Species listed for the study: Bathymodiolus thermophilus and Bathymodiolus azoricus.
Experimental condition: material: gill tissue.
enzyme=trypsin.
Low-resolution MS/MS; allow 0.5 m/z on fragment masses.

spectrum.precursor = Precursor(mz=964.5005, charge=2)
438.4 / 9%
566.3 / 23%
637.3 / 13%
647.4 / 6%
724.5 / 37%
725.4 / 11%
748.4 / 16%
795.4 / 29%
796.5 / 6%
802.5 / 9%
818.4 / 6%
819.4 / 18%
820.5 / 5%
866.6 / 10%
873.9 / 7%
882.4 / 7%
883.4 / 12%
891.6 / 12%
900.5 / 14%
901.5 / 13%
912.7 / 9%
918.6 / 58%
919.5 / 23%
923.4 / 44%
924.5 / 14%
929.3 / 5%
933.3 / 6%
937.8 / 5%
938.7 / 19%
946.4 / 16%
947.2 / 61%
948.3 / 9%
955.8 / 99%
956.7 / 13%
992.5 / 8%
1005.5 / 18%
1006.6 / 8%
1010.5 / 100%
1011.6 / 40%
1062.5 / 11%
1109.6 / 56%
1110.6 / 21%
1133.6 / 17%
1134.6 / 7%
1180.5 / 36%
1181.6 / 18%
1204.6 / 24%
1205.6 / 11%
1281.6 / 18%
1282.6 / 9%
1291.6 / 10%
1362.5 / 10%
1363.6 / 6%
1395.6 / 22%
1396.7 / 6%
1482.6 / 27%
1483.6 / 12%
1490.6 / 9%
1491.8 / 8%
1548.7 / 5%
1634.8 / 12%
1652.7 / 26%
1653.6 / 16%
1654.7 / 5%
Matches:
#1 FKGLSNTAVSGAASAGAGSFK, probability 0.99
Elemental formula: C84H134N24O28
Monoisotopic mass: 1926.9799 Da
Share of listed intensity explained: 81%
Bond coverage: 15 of 20
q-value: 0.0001
Identified fragments: 438.4 (y4) | 566.3 (y6) | 637.3 (y7) | 647.4 (b6) | 724.5 (y8) | 725.4 (y8 M+1) | 748.4 (b7) | 795.4 (y9) | 796.5 (y9 M+1) | 802.5 (b8-NH3) | 819.4 (b8) | 820.5 (b8 M+1) | 900.5 (b9-H2O) | 918.6 (b9) | 919.5 (b9 M+1) | 923.4 (y11) | 924.5 (y11 M+1) | 955.8 (precursor-H2O^2) | 992.5 (y12-H2O) | 1005.5 (b10) | 1006.6 (b10 M+1) | 1010.5 (y12) | 1011.6 (y12 M+1) | 1062.5 (b11) | 1109.6 (y13) | 1110.6 (y13 M+1) | 1133.6 (b12) | 1134.6 (b12 M+1) | 1180.5 (y14) | 1181.6 (y14 M+1) | 1204.6 (b13) | 1205.6 (b13 M+1) | 1281.6 (y15) | 1282.6 (y15 M+1) | 1291.6 (b14) | 1395.6 (y16) | 1396.7 (y16 M+1) | 1482.6 (y17) | 1483.6 (y17 M+1) | 1490.6 (b17) | 1491.8 (b17 M+1) | 1634.8 (b19) | 1652.7 (y19) | 1653.6 (y19 M+1)